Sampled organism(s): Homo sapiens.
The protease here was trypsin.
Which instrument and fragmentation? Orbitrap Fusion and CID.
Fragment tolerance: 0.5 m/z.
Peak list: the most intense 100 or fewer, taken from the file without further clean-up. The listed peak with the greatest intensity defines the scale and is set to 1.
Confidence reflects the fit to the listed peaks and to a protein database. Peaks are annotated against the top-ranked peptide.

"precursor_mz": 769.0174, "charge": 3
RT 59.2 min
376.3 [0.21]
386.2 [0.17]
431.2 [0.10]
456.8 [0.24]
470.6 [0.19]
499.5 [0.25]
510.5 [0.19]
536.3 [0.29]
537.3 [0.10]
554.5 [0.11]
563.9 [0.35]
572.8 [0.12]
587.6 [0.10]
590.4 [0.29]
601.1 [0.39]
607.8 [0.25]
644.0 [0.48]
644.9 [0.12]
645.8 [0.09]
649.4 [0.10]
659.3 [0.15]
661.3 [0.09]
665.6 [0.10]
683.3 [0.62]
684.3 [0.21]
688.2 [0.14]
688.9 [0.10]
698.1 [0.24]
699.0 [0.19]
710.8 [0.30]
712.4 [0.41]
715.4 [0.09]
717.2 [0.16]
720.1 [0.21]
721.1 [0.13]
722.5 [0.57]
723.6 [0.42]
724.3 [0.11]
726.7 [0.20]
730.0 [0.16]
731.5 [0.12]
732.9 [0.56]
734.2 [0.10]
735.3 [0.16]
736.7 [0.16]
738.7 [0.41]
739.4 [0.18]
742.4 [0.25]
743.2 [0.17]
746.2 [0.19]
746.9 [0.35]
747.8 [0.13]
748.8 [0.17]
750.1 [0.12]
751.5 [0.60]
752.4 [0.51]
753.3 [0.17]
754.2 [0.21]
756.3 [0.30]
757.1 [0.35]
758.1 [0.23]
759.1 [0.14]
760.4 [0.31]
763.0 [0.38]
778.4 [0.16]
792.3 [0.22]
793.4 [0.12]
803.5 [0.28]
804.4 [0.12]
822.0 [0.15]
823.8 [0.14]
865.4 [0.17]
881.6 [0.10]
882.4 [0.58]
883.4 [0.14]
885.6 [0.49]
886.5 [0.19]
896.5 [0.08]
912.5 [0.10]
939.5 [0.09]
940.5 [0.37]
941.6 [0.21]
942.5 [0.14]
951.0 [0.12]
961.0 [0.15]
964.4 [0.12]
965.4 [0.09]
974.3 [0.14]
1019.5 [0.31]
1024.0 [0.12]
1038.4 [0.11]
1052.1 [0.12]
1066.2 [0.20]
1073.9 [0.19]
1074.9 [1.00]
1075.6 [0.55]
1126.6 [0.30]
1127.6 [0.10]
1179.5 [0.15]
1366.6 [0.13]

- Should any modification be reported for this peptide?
  Yes, it is modified: a TMT 6/10/11-plex tag on the N-terminus, carbamidomethylation on C4, carbamidomethylation on C10, carbamidomethylation on C12, carbamidomethylation on C15 and a TMT 6/10/11-plex tag on K16.

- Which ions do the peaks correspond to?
  y1 +K[TMT6plex] = 376.3; y2 +C[Carbamidomethyl] = 536.3; y4 +GE = 722.5; y5 +C[Carbamidomethyl] = 882.4; y6 +H = 1019.5; y7 +C[Carbamidomethyl] = 1179.5; y9(2+) +GE = 683.3; y12(2+) +SGH = 823.8; b2 +[TMT6plex]-GV = 386.2; b6 = 803.5; b7 +H = 940.5; b9 +GE = 1126.6; b9(2+) = 563.9; b10(2+) +C[Carbamidomethyl] = 644.0; b11(2+) +H = 712.4; b12(2+) +C[Carbamidomethyl] = 792.3; b14(2+) +GE = 885.6; y5-NH3 = 865.4; a7 = 912.5; b8(2+) or b3 = 499.5; y2 M+1 = 537.3; b6 M+1 = 804.4; y5 M+1 = 883.4; b7 M+1 = 941.6; b9 M+1 = 1127.6

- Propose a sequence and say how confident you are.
  [TMT6plex]-GVLC[Carbamidomethyl]SGHGEC[Carbamidomethyl]HC[Carbamidomethyl]GEC[Carbamidomethyl]K[TMT6plex] - almost certain, 99%

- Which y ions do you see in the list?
  y1, y2, y4, y5, y6, y7, y9 and y12.

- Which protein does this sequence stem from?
  Integrin beta-5 (ITGB5, P18084), residues 560 to 575.

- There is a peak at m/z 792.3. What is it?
  m/z 792.3, ion b12(2+), the first 12 residues (GVLCSGHGECHC), charge 2+.